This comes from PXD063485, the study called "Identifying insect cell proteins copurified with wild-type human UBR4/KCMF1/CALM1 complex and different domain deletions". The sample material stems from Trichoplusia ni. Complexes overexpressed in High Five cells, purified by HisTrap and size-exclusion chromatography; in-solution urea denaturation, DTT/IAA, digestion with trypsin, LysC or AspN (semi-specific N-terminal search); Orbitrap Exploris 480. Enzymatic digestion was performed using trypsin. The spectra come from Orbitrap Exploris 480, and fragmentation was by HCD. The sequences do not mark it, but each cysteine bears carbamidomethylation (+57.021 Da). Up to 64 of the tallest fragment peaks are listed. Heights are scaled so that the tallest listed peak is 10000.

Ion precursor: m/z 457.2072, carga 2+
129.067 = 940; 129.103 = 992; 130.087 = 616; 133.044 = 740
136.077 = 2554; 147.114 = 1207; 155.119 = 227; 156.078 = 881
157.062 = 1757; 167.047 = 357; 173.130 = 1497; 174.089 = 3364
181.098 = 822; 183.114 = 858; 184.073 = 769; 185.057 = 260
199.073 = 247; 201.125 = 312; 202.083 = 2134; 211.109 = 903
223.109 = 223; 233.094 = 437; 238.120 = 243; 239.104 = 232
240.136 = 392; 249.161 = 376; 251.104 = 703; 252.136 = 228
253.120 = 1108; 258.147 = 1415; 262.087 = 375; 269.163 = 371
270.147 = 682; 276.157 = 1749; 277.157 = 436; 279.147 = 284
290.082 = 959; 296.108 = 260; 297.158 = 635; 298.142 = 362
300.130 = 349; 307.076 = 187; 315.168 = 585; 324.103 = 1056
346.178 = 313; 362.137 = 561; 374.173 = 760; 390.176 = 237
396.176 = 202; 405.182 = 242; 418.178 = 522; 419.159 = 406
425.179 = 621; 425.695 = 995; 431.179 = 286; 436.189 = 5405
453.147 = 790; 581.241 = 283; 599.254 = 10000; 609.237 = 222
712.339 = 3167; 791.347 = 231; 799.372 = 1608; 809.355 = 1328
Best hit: NSLYCEK
Estimated probability: 0.99
Runners-up: none found
Formula: C38H60N10O14S
Theoretical neutral mass: 912.4011 Da
Mass error: -1.4 ppm
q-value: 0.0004
Source protein: Ankyrin repeat domain-containing protein 17 isoform X1 (LOC113496677, A0A7E5VUF2)
Position in protein: 1684-1690
Organism: Trichoplusia ni
Neutral mass: 912.400 Da
Fragment annotation:
129.067 = 940 = ?; 129.103 = 992 = y1-H2O+; 130.087 = 616 = y1-NH3+; 133.044 = 740 = imm. C(cam)
136.077 = 2554 = imm. Y; 147.114 = 1207 = y1+; 155.119 = 227 = ?; 156.078 = 881 = ?
157.062 = 1757 = ?; 167.047 = 357 = ?; 173.130 = 1497 = internal-SL-CO; 174.089 = 3364 = a2+
181.098 = 822 = ?; 183.114 = 858 = internal-SL-H2O; 184.073 = 769 = b2-H2O+; 185.057 = 260 = b2-NH3+
199.073 = 247 = ?; 201.125 = 312 = internal-SL; 202.083 = 2134 = b2+; 211.109 = 903 = ?
223.109 = 223 = ?; 233.094 = 437 = ?; 238.120 = 243 = ?; 239.104 = 232 = ?
240.136 = 392 = ?; 249.161 = 376 = internal-LY-CO; 251.104 = 703 = ?; 252.136 = 228 = ?
253.120 = 1108 = ?; 258.147 = 1415 = y2-H2O+; 262.087 = 375 = internal-CE-CO; 269.163 = 371 = ?
270.147 = 682 = ?; 276.157 = 1749 = y2+; 277.157 = 436 = internal-LY; 279.147 = 284 = ?
290.082 = 959 = internal-CE; 296.108 = 260 = internal-YC-CO; 297.158 = 635 = b3-H2O+; 298.142 = 362 = b3-NH3+
300.130 = 349 = y4++; 307.076 = 187 = ?; 315.168 = 585 = b3+; 324.103 = 1056 = internal-YC
346.178 = 313 = ?; 362.137 = 561 = ?; 374.173 = 760 = ?; 390.176 = 237 = ?
396.176 = 202 = ?; 405.182 = 242 = ?; 418.178 = 522 = y3-H2O+; 419.159 = 406 = y3-NH3+
425.179 = 621 = ?; 425.695 = 995 = ?; 431.179 = 286 = ?; 436.189 = 5405 = y3+
453.147 = 790 = internal-YCE; 581.241 = 283 = y4-H2O+; 599.254 = 10000 = y4+; 609.237 = 222 = ?
712.339 = 3167 = y5+; 791.347 = 231 = ?; 799.372 = 1608 = y6+; 809.355 = 1328 = ?